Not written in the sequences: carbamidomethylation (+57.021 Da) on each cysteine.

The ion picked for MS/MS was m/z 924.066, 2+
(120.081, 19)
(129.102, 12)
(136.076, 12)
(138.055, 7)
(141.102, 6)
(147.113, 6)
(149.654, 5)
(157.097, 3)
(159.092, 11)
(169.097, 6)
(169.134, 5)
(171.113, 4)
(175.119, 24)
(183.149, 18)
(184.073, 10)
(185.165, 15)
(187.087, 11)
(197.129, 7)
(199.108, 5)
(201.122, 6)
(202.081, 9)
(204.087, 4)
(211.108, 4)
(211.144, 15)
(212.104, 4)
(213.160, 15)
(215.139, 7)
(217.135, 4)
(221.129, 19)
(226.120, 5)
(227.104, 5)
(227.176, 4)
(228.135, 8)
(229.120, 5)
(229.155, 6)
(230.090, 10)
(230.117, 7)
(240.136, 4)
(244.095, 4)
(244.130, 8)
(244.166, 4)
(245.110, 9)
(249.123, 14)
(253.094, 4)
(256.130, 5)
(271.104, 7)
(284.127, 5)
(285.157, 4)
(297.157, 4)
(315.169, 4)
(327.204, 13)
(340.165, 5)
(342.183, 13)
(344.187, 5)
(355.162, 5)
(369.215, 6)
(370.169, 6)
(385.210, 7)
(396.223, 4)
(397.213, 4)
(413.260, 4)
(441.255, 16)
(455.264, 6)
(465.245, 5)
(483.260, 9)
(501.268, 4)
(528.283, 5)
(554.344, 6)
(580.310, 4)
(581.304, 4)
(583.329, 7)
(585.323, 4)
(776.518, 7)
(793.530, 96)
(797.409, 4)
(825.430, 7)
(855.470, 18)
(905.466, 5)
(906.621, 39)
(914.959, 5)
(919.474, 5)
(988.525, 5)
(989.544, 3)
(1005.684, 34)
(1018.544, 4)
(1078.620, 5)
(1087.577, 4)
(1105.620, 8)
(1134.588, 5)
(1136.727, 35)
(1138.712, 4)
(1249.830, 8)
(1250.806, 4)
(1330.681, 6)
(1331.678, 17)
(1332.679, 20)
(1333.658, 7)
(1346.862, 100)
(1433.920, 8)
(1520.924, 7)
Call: VLNSSPIMVIPPLVLVR
Match confidence: 99%
Modifications: none
Molecular formula: C86H151N21O21S
Calculated mass: 1846.1114 Da
Matched intensity: 50%
Backbone bonds with an ion: 8 of 16
Fragment matches: 1346.862 = y12, 793.530 = y7, 906.621 = y8, 1136.727 = y10, 1005.684 = y9, 175.119 = y1, 183.149 = PI-CO internal, 441.255 = PIMV internal, 213.160 = b2, 211.144 = PI internal, 185.165 = a2, 342.183 = PIM internal, 327.204 = b3, 184.073 = NS-H2O internal, 483.260 = b5-H2O, 202.081 = NS internal, 228.135 = LN internal, 1520.924 = y14, 385.210 = SSPI internal, 396.223 = b4-H2O, 397.213 = b4-NH3, 501.268 = b5, 580.310 = b6-H2O, 297.157 = LNS-H2O internal, 315.169 = LNS internal

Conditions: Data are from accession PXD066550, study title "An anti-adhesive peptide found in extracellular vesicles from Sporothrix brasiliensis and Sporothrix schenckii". This one is from Sporothrix sp. The protein sample was treated with trypsin for digestion. Recorded with HCD fragmentation (instrument: Orbitrap Exploris 480).